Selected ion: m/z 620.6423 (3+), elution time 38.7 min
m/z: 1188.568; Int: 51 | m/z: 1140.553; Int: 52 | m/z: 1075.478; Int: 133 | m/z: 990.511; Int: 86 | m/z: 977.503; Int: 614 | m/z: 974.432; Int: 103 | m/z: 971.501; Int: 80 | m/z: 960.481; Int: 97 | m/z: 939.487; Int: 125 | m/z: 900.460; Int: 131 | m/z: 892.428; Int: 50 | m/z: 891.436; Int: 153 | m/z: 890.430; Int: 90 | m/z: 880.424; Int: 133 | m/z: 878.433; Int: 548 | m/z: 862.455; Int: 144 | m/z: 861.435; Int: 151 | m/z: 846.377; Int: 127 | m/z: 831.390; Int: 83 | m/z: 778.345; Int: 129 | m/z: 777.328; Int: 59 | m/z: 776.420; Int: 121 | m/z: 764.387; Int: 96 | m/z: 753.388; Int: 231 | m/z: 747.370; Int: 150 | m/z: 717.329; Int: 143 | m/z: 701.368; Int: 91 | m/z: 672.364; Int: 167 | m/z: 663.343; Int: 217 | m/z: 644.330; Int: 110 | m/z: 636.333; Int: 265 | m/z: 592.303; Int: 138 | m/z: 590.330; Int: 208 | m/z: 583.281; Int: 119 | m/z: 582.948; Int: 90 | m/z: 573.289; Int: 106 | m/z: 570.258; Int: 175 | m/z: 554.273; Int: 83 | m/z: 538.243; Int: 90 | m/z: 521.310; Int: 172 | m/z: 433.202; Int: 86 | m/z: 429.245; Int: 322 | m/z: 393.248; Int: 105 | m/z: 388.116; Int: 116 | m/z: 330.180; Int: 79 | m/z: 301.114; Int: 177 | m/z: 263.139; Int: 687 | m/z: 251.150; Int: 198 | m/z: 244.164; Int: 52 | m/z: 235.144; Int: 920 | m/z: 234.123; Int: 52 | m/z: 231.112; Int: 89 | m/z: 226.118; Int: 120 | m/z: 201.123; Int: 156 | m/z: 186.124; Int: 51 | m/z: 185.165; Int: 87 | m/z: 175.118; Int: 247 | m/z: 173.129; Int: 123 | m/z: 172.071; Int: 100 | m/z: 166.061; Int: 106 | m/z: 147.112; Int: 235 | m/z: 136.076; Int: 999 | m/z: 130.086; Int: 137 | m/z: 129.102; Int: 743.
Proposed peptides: {"LSDKEVITQEFHEER": 0.99}
Monoisotopic mass: 1858.9061 Da; Precursor error: -0.6 ppm; Bond coverage: 11 of 14; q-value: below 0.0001; Observed mass: 1858.905 Da; Order not fixed by the main ion series: D3-E5
Ions assigned: 175.118 = y1; 570.258 = y4; 672.364 = b6; 201.123 = b2; 717.329 = y5; 1075.478 = y8; 846.377 = y6; 173.129 = a2; 583.281 = y14+++ isotope; 644.330 = y10++; 573.289 = b5; 974.432 = y7; 764.387 = y12-NH3++; 538.243 = y8++; 582.948 = y14+++; 433.202 = y3; 1188.568 = y9

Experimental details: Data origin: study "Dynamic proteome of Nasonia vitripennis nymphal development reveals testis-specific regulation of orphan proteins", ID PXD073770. The sample material stems from Nasonia vitripennis. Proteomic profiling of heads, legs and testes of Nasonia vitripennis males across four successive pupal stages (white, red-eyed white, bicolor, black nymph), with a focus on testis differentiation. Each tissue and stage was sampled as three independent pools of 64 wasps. Peptides were generated by digestion with trypsin. The measurements were made on Q Exactive HF.